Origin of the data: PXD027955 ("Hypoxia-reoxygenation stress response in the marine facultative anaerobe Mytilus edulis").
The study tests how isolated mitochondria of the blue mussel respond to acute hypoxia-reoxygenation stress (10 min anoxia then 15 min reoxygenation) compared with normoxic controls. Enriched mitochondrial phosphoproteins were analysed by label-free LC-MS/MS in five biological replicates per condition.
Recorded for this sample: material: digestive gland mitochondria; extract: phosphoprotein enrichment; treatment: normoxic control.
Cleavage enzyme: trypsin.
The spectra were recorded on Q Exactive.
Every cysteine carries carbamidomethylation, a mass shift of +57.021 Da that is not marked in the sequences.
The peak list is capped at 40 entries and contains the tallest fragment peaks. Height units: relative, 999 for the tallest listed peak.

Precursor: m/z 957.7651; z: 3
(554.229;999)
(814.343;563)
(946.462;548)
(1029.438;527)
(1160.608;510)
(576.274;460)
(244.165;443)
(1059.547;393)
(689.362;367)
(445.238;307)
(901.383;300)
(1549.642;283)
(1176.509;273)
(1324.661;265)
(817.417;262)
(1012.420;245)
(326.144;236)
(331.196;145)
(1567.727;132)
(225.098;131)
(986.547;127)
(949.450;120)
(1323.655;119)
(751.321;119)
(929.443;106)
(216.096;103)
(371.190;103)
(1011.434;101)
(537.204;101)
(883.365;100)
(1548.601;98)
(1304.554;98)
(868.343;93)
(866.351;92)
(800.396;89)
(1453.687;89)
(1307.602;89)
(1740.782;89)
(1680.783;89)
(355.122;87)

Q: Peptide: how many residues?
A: The peptide has 24 residues.

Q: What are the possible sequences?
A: HSTNNPYSQFQDEYTLEQIMNSPK, 99%

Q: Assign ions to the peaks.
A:
  554.23 b5
  814.34 b7
  946.46 y8
  1029.44 b9
  1160.61 y10
  576.27 y5
  244.17 y2
  1059.55 y9
  689.36 y6
  445.24 y4
  901.38 b8
  1176.51 b10
  817.42 y7
  1012.42 b9-NH3
  326.14 b3
  331.20 y3
  1567.73 y13
  225.10 b2
  1323.66 y11
  929.44 y8-NH3
  216.10 internal TN
  371.19 internal LEQ
  1011.43 b9-H2O
  537.20 b5-NH3
  883.37 b8-H2O
  1304.55 b11
  800.40 y7-NH3